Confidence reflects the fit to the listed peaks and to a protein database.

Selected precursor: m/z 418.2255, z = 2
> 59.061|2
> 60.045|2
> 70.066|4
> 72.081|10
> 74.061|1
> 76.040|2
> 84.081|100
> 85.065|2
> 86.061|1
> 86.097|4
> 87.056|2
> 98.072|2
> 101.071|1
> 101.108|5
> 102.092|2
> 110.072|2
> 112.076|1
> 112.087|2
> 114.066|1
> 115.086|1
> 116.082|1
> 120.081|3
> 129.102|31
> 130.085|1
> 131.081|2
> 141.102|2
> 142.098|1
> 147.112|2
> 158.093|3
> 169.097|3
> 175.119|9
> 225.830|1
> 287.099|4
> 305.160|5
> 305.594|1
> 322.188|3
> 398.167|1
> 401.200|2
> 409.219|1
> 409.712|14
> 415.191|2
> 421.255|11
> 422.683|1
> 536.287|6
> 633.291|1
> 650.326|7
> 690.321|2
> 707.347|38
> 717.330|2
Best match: KGNDVFR
Assignment confidence: confident
Other possibilities: none
PTMs: none
Formula: C36H58N12O11
Explained intensity: 75%
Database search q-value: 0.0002
Protein match: short-chain-enoyl-CoA hydratase (crt, B0M9N3)
Residues the ladder does not order: none
Fragment ions:
m/z 72.081: immonium V
m/z 84.081: immonium K-NH3
m/z 87.056: immonium N
m/z 101.108: a1
m/z 112.087: immonium R-NH3
m/z 120.081: immonium F
m/z 158.093: y1-NH3
m/z 169.097: b2-NH3
m/z 175.119: y1
m/z 287.099: internal-GND
m/z 305.160: y2-NH3
m/z 322.188: y2
m/z 398.167: b4-NH3
m/z 409.219: parent-H2O^2
m/z 409.712: parent-NH3^2
m/z 415.191: b4
m/z 421.255: y3
m/z 536.287: y4
m/z 650.326: y5
m/z 690.321: y6-NH3
m/z 707.347: y6

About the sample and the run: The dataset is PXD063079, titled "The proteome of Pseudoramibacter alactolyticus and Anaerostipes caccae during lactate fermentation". Organisms in this study: Anaerostipes caccae and Pseudoramibacter alactolyticus. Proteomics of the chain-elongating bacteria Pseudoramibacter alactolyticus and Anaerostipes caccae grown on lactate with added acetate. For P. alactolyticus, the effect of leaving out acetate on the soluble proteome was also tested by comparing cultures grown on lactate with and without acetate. Experimental condition: material: cells; time: mid-exponential phase. The protease used was trypsin. Instrument: Q Exactive, HCD.